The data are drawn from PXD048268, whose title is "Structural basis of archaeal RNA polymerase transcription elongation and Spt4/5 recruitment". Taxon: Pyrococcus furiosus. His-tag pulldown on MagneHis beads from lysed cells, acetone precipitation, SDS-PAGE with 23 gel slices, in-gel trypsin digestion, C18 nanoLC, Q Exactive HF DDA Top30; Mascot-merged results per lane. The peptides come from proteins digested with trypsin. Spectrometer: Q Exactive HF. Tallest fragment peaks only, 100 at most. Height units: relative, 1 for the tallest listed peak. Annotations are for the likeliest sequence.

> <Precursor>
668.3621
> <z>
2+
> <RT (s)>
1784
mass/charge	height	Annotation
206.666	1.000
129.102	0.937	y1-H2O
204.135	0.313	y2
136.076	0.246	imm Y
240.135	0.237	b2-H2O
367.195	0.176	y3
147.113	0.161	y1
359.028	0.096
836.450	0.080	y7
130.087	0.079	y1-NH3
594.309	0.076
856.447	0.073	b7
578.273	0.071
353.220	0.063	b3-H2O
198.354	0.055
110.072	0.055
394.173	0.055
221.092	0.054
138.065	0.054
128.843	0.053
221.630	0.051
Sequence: KEIELENLYGK (firm)
Formula: C60H98N14O20 | Monoisotopic mass: 1334.7082 Da | Precursor error: +1.1 ppm | Share of listed intensity explained: 59% | Cleavages seen: 5 of 10 | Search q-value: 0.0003 | Protein: Flap endonuclease 1 (fen, O93634) | Taxon: Pyrococcus furiosus | Residues whose order the peaks leave open: K1-E4, L5-N7